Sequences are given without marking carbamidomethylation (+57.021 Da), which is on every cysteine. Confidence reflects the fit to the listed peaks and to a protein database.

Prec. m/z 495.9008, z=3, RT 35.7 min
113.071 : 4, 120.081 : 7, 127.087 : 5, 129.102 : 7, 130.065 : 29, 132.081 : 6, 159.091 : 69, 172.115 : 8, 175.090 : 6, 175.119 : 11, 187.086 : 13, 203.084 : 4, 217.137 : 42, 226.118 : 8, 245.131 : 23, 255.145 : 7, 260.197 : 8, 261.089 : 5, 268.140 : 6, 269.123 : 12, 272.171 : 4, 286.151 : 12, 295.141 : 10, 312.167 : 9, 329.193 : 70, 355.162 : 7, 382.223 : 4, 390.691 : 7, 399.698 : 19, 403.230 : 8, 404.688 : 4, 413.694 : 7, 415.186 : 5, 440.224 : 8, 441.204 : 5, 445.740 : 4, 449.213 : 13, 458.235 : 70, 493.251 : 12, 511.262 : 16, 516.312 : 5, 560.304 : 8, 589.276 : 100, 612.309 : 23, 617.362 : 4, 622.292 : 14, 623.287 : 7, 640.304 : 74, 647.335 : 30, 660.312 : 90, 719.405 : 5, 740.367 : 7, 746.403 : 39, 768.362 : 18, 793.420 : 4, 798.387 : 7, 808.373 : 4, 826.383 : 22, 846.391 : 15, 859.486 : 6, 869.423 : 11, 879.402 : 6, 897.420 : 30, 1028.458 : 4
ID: ERPQEWAMEGPR (prob. 99%)
Mods: none
Chemical formula: C63H96N20O20S
Theoretical neutral mass: 1484.6830 Da
Error: -1.7 ppm
Intensity explained: 70%
Measured neutral mass: 1484.681 Da
Order taken from the database: E1-R2, P3-Q4
Peaks accounted for: y(1) +R at 175.119 | y(2) +P at 272.171 | y(3) +G at 329.193 | y(4) +E at 458.235 | y(5) +M at 589.276 | y(5)^2 at 295.141 | y(6) +A at 660.312 | y(7) +W at 846.391 | b(2) +ER at 286.151 | b(4) +PQ at 511.262 | b(5) +E at 640.304 | b(6) +W at 826.383 | b(6)^2 at 413.694 | b(7) +A at 897.420 | b(7)^2 at 449.213 | b(8) +M at 1028.458 | y(2)-NH3 at 255.145 | y(3)-NH3 at 312.167 | y(4)-H2O at 440.224 | y(4)-NH3 at 441.204 | y(7)-NH3^2 at 415.186 | b(2)-H2O at 268.140 | b(2)-NH3 at 269.123 | b(4)-H2O at 493.251 | b(5)-H2O at 622.292 | b(6)-H2O at 808.373 | b(6)-H2O^2 at 404.688 | b(7)-H2O at 879.402 | a(5) at 612.309 | a(6) at 798.387 | a(7) at 869.423 | internal AM-CO at 175.090 | internal AM at 203.084 | internal PQ at 226.118 | internal ME at 261.089 | internal PQE at 355.162 | imm. W at 159.091

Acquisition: This one is from Homo sapiens. Frag. method: HCD.